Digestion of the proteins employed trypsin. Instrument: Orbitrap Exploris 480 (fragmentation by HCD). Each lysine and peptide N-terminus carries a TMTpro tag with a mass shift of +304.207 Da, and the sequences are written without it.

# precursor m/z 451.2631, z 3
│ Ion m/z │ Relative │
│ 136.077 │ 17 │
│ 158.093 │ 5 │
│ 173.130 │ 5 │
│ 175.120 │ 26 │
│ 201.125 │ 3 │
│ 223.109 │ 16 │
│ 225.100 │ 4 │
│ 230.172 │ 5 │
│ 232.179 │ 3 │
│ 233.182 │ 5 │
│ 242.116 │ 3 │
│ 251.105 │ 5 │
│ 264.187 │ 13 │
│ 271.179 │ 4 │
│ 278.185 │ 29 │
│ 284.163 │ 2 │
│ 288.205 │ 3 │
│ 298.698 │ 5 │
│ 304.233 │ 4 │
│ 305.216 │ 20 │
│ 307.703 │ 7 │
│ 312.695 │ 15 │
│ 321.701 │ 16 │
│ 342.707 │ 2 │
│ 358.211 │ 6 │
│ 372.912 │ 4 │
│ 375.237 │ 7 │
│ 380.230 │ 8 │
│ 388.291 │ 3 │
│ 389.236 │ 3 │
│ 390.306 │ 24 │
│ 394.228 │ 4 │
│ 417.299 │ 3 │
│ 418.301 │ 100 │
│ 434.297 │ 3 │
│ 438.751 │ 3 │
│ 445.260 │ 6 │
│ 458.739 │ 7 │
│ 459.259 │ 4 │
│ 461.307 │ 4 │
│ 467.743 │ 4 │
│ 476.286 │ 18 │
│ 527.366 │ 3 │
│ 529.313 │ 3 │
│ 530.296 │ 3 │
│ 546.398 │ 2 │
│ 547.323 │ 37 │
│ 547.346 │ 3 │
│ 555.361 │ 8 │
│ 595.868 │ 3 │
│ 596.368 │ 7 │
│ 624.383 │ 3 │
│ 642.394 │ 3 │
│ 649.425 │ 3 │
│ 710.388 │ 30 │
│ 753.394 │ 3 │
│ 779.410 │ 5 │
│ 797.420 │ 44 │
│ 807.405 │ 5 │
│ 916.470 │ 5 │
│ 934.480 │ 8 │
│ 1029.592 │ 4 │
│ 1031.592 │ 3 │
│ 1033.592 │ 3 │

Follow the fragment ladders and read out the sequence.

Precursor m/z 451.2631 at 3+ works out to 1350.767 Da neutral mass.

Reading from the C-terminal end, the y series starts at water plus a proton (19.018):
y1 175.120: +156.102 = R
y2 288.205: +113.085 = L/I
y3 375.237: +87.032 = S
y4 476.286: +101.049 = T
y5 547.323: +71.037 = A
y6 710.388: +163.065 = Y
y7 797.420: +87.032 = S
y8 934.480: +137.060 = H
Mass difference, last y ion to MH+: 417.29 = L/I with the terminal +304.21

b ladder as read from the N-terminus, with a proton (1.007) as the base:
b1 418.301: +417.294 = L/I with the terminal +304.21
b2 555.361: +137.060 = H
b3 642.394: +87.033 = S

The matching peptide is LHSYATSIR; 1350.758 Da is its calculated mass. These steps cannot tell L from I.

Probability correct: 99%
Fragment matches: 136.077 -> imm. Y, 158.093 -> y1-NH3, 173.130 -> int SI-CO, 175.120 -> y1, 201.125 -> int SI, 223.109 -> int SY-CO, 225.100 -> int HS, 251.105 -> int SY, 271.179 -> y2-NH3, 278.185 -> b2²⁺, 288.205 -> y2, 305.216 -> whole tag, 312.695 -> b3-H2O²⁺, 321.701 -> b3²⁺, 358.211 -> y3-NH3, 375.237 -> y3, 390.306 -> a1, 394.228 -> b4-H2O²⁺, 418.301 -> b1, 438.751 -> b5²⁺, 445.260 -> precursor-H2O³⁺, 458.739 -> y8-H2O²⁺, 459.259 -> y4-NH3, 467.743 -> y8²⁺, 476.286 -> y4, 527.366 -> a2, 529.313 -> y5-H2O, 530.296 -> y5-NH3, 547.323 -> y5, 555.361 -> b2, 624.383 -> b3-H2O, 642.394 -> b3, 710.388 -> y6, 779.410 -> y7-H2O, 797.420 -> y7, 916.470 -> y8-H2O, 934.480 -> y8